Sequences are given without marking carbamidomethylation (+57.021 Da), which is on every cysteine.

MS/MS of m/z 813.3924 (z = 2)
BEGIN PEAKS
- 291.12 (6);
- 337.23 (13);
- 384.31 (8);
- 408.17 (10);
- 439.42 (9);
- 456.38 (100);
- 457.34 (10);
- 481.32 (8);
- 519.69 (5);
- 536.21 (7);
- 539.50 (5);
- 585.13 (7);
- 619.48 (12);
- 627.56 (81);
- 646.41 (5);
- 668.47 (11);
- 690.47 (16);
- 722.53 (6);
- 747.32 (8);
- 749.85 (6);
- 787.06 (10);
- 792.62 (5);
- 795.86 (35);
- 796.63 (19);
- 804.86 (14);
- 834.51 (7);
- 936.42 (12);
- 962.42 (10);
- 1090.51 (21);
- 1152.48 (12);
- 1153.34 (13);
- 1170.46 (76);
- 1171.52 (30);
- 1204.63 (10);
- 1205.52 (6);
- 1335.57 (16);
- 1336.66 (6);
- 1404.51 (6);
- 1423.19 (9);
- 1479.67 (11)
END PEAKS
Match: RALDYAGSQQNMSGK (confident, 99%)
Mods: none; Error: +4.6 ppm; Bond coverage: 10 of 14; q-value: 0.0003; Protein: Transmembrane protein (GFL91_23875, A0A8I2KHG8); Residues: 303-317; Organism: Rhizobium leguminosarum; Precursor neutral mass: 1624.770 Da
Peak identities: [(291.12, "y3"), (439.42, "b4-NH3"), (456.38, "b4"), (457.34, "b4 13C"), (536.21, "y5"), (619.48, "b5"), (646.41, "y6-H2O"), (668.47, "b12++"), (690.47, "b6"), (747.32, "b7"), (834.51, "b8"), (936.42, "y9"), (962.42, "b9"), (1090.51, "b10"), (1152.48, "y11-H2O"), (1170.46, "y11"), (1171.52, "y11 13C"), (1204.63, "b11"), (1205.52, "b11 13C"), (1335.57, "b12"), (1336.66, "b12 13C"), (1404.51, "b13-H2O"), (1479.67, "b14")]

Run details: Proteolytic enzyme: trypsin. Mass spectrometer LTQ Orbitrap, fragmentation CID. Fragment tolerance: 0.5 m/z.